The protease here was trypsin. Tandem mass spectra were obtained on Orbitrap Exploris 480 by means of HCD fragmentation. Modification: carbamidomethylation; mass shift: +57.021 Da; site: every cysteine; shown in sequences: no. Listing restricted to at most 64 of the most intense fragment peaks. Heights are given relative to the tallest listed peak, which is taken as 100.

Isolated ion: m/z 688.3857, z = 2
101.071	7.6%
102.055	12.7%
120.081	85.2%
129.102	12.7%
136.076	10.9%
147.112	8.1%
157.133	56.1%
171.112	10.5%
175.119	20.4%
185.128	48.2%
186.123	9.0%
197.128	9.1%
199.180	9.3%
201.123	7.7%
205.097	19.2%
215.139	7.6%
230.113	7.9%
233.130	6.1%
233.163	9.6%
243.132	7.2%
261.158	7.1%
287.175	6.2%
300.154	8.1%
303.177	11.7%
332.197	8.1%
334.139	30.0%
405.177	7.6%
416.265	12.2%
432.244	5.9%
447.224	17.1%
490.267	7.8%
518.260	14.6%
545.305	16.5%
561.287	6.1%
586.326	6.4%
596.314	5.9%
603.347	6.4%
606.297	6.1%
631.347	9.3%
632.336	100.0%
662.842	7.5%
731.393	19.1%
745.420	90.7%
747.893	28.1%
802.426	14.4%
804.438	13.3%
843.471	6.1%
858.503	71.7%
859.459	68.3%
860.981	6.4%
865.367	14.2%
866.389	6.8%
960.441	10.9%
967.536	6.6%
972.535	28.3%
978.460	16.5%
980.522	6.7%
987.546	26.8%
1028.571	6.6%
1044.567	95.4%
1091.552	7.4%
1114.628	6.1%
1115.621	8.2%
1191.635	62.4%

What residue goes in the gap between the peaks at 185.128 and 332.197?
They sit 147.069 apart, and that matches phenylalanine (F) (residue mass 147.068).

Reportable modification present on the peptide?
None to report.

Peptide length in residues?
Number of residues: 12.

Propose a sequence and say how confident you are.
{"ALFGELLSEIQR": 0.99}

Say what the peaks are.
| m/z | ion |
|---|---|
| 632.336 | y5 |
| 1044.567 | y9 |
| 745.420 | y6 |
| 120.081 | immonium F |
| 858.503 | y7 |
| 1191.635 | y10 |
| 157.133 | a2 |
| 185.128 | b2 |
| 334.139 | internal FGE |
| 987.546 | y8 |
| 175.119 | y1 |
| 205.097 | internal FG |
| 447.224 | internal LFGE |
| 545.305 | y4 |
| 518.260 | b5 |
| 102.055 | immonium E |
| 416.265 | y3 |
| 303.177 | y2 |
| 233.163 | internal LF-CO |
| 631.347 | b6 |
| 332.197 | b3 |
| 300.154 | internal GEL |
| 490.267 | a5 |
| 201.123 | internal LS |
| 101.071 | immonium Q |
| 215.139 | internal EL-CO |
| 243.132 | internal EL |
| 261.158 | internal LF |
| 603.347 | a6 |
Further peaks fit a co-eluting peptide: TQSAFSEGGLIIGAGLEDLGK, charge 3, m/z 688.36; its peaks: y1 147.112, b2 230.113, y4 432.244, y5 561.287, y7 731.393, y8 802.426, b9 865.367, y10 972.535